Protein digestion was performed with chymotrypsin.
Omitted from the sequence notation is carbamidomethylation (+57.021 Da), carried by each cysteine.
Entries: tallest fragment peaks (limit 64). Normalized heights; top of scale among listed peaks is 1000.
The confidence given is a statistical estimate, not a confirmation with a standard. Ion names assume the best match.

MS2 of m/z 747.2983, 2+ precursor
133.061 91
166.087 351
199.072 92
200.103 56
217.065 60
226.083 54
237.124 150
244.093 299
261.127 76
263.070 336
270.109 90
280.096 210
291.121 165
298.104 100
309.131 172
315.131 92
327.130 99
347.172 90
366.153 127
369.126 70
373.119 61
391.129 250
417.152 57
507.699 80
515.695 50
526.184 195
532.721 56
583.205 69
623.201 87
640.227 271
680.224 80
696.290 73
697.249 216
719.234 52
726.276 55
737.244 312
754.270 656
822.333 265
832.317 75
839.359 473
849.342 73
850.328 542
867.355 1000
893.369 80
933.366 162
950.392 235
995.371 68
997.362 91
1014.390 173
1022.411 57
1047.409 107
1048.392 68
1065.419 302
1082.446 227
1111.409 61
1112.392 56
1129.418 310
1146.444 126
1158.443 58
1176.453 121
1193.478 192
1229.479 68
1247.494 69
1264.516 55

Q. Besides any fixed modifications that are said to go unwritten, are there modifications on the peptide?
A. Yes, oxidation on M10.

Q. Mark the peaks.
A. 867.355 b9 | 754.270 b8 | 850.328 b9-NH3 | 839.359 a9 | 166.087 y1 | 263.070 internal M(+15.99)D | 737.244 b8-NH3 | 1129.418 b11 | 1065.419 b11-CH4SO | 244.093 internal DQ | 640.227 b6 | 391.129 internal M(+15.99)DQ | 950.392 b10-CH4SO | 697.249 b7 | 526.184 b5 | 1193.478 b12-CH4SO | 1014.390 b10 | 309.131 b3 | 291.121 b3-H2O | 237.124 y2 | 366.153 b4 | 315.131 internal DQA | 997.362 b10-NH3 | 347.172 y3-H2O | 623.201 b6-NH3 | 680.224 b7-NH3 | 507.699 b10^2+ | 261.127 internal LM(+15.99) | 849.342 b9-H2O | 369.126 b8-NH3^2+ | 1111.409 b11-H2O | 1112.392 b11-NH3 | 200.103 internal QA | 726.276 a8 | 1264.516 b13-CH4SO

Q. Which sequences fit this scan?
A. GNHGCNGGLM(+15.99)DQAF
Confidence: confident

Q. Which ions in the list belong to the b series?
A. b3, b4, b5, b6, b7, b8, b9, b10 and b11.

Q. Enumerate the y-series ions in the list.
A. y1 and y2.